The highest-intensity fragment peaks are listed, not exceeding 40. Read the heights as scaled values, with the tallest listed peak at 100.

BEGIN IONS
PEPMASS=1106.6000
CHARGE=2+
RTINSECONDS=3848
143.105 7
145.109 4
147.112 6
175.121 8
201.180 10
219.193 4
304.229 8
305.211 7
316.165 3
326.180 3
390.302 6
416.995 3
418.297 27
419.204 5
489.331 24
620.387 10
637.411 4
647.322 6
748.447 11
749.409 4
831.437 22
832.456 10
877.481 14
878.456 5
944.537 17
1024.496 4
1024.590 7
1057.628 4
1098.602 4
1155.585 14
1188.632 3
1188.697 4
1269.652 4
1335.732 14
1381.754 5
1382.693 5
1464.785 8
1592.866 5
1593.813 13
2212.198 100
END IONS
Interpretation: [iTRAQ8plex]-LAMQEFMILPVGAANFR
How sure: near certain
Modified residues: an iTRAQ 8-plex tag on the N-terminus
Formula: C94[13C]7H162N25[15N]O25S2
Intensity explained: 69%
Bond coverage: 9 of 16
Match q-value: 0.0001
From protein: Alpha-enolase (ENO1, P06733)
Location: 163-179
Species: Homo sapiens
Observed mass: 2211.185 Da
Stretches of unproven order: F6-M7, P10-F16
Peaks accounted for:
prec: 2212.198
b1: 418.297
b2: 489.331
y8: 831.437
y9: 944.537
y12: 1335.732
b5: 877.481
b7: 1155.585
b4: 748.447
b3: 620.387
y1: 175.121
y13: 1464.785
a1: 390.302
b9: 1381.754
y14: 1592.866
y3-NH3: 419.204
y10: 1057.628

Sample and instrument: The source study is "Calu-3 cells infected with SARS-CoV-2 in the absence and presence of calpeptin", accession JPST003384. Taxon: Homo sapiens. Conditions of this sample: strain: Calu-3; material: cells. Protease for the digest: trypsin. Mass spectrometer: TripleTOF 5600.